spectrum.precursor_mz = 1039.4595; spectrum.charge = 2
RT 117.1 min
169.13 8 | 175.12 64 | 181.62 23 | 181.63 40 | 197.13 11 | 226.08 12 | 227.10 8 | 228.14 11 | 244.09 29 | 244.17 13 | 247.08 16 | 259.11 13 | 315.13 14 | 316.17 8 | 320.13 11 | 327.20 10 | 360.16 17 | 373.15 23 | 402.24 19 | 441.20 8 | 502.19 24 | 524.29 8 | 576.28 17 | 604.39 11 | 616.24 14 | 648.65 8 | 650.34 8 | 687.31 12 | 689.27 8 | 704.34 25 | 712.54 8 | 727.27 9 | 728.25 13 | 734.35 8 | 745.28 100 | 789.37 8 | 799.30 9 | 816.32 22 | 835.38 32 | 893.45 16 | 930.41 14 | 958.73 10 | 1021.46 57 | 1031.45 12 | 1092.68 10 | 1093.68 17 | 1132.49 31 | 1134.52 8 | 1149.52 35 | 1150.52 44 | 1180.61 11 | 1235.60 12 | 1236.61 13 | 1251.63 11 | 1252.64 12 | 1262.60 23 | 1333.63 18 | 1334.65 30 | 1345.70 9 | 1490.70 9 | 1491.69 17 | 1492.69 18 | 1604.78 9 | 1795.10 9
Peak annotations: 576.28 -> y4, 704.34 -> y5 +Q, 835.38 -> y6 +M, 1021.46 -> y7 +W, 1149.52 -> y8 +Q, 1262.60 -> y9 +I, 1333.63 -> y10 +A, 259.11 -> b2 +[Gln->pyro-Glu]-QF, 373.15 -> b3 +N, 502.19 -> b4 +E, 616.24 -> b5 +N, 745.28 -> b6 +E, 816.32 -> b7 +A, 316.17 -> y2-NH3, 687.31 -> y5-NH3, 1132.49 -> y8-NH3, 727.27 -> b6-H2O, 728.25 -> b6-NH3, 226.08 -> internal-NE-H2O, 244.09 -> internal-NE, 315.13 -> internal-NEA, 1150.52 -> y8 isotope
Suggested sequence: [Gln->pyro-Glu]-QFNENEAIQWMQENWK
Certainty: almost certain
Mods: cyclisation to pyroglutamate on the N-terminus; Elemental formula: C93H128N24O29S; Monoisotopic mass: 2076.9000 Da; Intensity explained: 50%; Bond coverage: 11 of 15; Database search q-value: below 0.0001; Source protein: Elongation of very long chain fatty acids protein 6 (LOC100763438, A0A061IQX5); Residues: 16-31; Measured neutral mass: 2076.904 Da; Residues whose order the peaks leave open: Q1-F2, E13-K16

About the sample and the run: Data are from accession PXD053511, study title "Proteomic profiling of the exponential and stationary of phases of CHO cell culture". The origin of the sample is Cricetulus griseus. Digestion protease: trypsin. The measurements used Orbitrap Eclipse as the mass spectrometer and HCD for fragmentation.